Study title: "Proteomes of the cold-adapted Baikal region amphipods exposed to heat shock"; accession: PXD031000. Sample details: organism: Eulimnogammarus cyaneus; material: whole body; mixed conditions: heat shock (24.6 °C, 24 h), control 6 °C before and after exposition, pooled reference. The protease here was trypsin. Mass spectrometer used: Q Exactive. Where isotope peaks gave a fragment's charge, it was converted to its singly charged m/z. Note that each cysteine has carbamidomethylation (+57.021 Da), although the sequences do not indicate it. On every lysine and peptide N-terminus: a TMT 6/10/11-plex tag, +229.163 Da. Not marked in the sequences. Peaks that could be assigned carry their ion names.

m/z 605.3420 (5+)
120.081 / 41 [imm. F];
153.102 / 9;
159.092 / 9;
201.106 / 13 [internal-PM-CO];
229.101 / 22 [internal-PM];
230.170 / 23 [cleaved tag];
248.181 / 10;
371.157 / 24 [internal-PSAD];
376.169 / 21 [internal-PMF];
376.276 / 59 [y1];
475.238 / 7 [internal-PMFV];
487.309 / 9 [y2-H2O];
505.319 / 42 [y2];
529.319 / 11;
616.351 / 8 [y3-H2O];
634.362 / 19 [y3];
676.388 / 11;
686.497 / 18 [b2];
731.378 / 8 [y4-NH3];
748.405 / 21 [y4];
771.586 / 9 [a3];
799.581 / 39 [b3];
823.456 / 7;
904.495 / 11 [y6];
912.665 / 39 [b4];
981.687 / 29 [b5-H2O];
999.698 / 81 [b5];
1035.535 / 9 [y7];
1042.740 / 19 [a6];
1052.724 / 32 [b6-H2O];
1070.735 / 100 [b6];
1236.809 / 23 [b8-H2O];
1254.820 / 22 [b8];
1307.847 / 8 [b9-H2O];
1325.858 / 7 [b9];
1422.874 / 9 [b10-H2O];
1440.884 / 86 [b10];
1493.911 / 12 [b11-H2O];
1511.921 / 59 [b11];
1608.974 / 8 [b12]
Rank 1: KVIISAPSADAPMFVMGVNEEK isolated at M+2, probability 99%
Mods: only the fixed ones | Molecular formula: C127[13C]12H229N28[15N]3O38S2 | Monoisotopic mass: 3019.6695 Da | Precursor neutral mass: 3021.674 Da (M+2 peak)